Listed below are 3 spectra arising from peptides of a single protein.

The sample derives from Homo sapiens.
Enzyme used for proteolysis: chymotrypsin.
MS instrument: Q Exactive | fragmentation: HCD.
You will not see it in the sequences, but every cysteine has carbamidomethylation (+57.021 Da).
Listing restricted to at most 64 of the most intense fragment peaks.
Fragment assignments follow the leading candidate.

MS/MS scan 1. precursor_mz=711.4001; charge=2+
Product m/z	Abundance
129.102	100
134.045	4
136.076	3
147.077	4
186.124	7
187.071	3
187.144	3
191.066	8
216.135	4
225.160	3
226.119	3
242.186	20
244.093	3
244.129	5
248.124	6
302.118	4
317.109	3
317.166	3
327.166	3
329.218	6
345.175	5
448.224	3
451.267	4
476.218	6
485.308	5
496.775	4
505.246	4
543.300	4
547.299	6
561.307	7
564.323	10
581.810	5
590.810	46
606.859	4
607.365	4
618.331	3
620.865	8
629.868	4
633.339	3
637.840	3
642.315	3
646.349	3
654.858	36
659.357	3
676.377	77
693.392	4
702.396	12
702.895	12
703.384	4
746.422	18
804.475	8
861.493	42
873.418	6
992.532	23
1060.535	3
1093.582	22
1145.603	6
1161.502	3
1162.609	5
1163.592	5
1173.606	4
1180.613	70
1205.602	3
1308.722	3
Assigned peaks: 136.076 (imm Y); 186.124 (internal-GK); 216.135 (internal-KS); 225.160 (b2-NH3); 226.119 (internal-PQ); 242.186 (b2); 317.166 (internal-MGK); 329.218 (b3); 448.224 (internal-KSTM); 451.267 (y3); 496.775 (y8^2+); 543.300 (b5-H2O); 547.299 (y9^2+); 561.307 (b5); 564.323 (b10^2+); 581.810 (y10-H2O^2+); 590.810 (y10^2+); 618.331 (b6); 620.865 (b11^2+); 646.349 (y11-NH3^2+); 654.858 (y11^2+); 659.357 (y5-NH3); 676.377 (y5); 702.396 (precursor-H2O^2+); 702.895 (precursor-H2O^2+ 13C); 746.422 (b7); 804.475 (y6); 861.493 (y7); 992.532 (y8); 1093.582 (y9); 1162.609 (y10-H2O); 1163.592 (y10-NH3); 1180.613 (y10)
ID: IKSTMGKPQRLY
Confidence in the match: confident

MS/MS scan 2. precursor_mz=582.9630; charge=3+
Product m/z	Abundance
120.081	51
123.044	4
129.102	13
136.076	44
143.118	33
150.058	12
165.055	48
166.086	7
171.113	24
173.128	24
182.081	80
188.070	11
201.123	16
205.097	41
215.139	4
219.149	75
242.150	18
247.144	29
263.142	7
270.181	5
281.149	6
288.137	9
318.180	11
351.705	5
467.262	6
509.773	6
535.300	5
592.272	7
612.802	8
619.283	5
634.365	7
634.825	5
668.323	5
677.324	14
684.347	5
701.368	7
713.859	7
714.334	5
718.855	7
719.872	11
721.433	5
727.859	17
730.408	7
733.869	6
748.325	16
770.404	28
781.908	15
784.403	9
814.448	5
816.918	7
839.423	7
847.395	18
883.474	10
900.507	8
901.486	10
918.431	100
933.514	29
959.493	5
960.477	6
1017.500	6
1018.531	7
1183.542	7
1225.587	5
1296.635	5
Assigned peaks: 136.076 (imm Y); 143.118 (a2); 171.113 (b2); 182.081 (y1); 242.150 (b3); 270.181 (internal-VAV); 281.149 (y2); 535.300 (b6); 612.802 (b12^2+); 634.365 (b7); 668.323 (b13-H2O^2+); 677.324 (b13^2+); 733.869 (b14^2+)
ID: AVAVGHVKMTDDELVY
Confidence in the match: confident

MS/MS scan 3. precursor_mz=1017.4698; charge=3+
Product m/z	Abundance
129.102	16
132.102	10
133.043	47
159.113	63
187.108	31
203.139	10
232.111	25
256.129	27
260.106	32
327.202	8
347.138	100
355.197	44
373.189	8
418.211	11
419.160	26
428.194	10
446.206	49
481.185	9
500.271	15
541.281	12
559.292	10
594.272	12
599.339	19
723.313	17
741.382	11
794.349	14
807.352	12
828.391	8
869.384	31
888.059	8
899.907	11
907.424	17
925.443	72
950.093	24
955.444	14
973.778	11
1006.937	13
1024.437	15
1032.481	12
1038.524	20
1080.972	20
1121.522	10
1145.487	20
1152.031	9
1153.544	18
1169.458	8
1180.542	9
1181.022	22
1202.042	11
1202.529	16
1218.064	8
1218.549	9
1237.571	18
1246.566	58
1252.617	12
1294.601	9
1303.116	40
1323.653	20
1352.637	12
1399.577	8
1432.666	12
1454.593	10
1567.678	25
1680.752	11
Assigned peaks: 132.102 (y1); 133.043 (imm C(cam)); 159.113 (a2); 187.108 (b2); 203.139 (y2); 232.111 (internal-VC-CO); 260.106 (internal-VC); 347.138 (b3); 373.189 (internal-CVL); 418.211 (a4); 428.194 (b4-H2O); 446.206 (b4); 481.185 (internal-PHMD); 541.281 (b5-H2O); 559.292 (b5); 594.272 (internal-PHMDI); 723.313 (internal-PHMDIE); 828.391 (y7); 899.907 (b16^2+); 907.424 (y8-H2O); 925.443 (y8); 955.444 (y17-NH3^2+); 1006.937 (b18^2+); 1032.481 (y18^2+); 1038.524 (y9); 1152.031 (y20-NH3^2+); 1153.544 (y10); 1180.542 (b21^2+); 1218.064 (y21^2+); 1237.571 (b22-NH3^2+); 1246.566 (y22^2+); 1252.617 (y11); 1294.601 (y23-NH3^2+); 1303.116 (y23^2+); 1323.653 (y12); 1352.637 (y24^2+); 1399.577 (b12); 1432.666 (y25^2+)
ID: SVCVLGDQQHCDEAKAVDIPHMDIEAL
Confidence in the match: confident

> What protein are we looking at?
Large ribosomal subunit protein uL1 (RPL10A, P62906).

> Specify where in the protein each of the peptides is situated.
SVCVLGDQQHCDEAKAVDIPHMDIEAL (64-90), AVAVGHVKMTDDELVY (166-181), IKSTMGKPQRLY (206-217).

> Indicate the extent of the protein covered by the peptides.
Covered residues: 55/217 (25%).